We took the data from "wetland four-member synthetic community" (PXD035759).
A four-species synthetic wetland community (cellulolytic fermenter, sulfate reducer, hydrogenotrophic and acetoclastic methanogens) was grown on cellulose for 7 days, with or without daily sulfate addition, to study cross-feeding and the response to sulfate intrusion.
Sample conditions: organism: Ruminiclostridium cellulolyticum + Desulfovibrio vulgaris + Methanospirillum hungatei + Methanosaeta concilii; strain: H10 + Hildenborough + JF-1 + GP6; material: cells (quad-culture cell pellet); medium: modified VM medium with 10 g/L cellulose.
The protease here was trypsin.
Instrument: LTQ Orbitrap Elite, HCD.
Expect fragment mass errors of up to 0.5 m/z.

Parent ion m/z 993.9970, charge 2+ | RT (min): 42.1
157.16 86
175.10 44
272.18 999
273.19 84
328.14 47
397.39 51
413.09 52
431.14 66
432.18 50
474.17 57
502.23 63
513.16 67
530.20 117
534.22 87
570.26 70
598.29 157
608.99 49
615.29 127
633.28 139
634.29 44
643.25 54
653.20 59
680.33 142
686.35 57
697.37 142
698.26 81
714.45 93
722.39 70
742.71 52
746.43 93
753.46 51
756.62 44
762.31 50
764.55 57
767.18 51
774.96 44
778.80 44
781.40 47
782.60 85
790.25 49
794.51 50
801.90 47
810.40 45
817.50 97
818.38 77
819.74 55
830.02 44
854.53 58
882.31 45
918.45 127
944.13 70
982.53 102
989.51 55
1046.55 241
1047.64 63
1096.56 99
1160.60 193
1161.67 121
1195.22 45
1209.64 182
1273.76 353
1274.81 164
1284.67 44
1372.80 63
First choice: AISDNNVLNGATAIVM[+15.9949]DPR (confidence 99%)
Elemental formula: C82H139N25O30S | Error: -2.3 ppm | Matched intensity: 59% | Bonds covered: 11 of 18 | Protein match: Penicillin-binding protein transpeptidase (Ccel_0478, B8I6G8) | Residues: 242-260 | Species: Ruminiclostridium cellulolyticum | Precursor neutral mass: 1985.979 Da | Residues the ladder does not order: A1-N6, M16-P18
Fragment annotation: a2 or y1-H2O 157.16 | y1 175.10 | y2 or b3 272.18 | y4 534.22 | b6-NH3 598.29 | b6 615.29 | y5 633.28 | y5 M+1 634.29 | a7 686.35 | b7-NH3 697.37 | b7-NH3 M+1 698.26 | b7 714.45 | y6 746.43 | b8-NH3 810.40 | y7 817.50 | y8 918.45 | y9 989.51 | y10 1046.55 | y10 M+1 1047.64 | y11 1160.60 | y11 M+1 1161.67 | y12 1273.76 | y12 M+1 1274.81 | y13 1372.80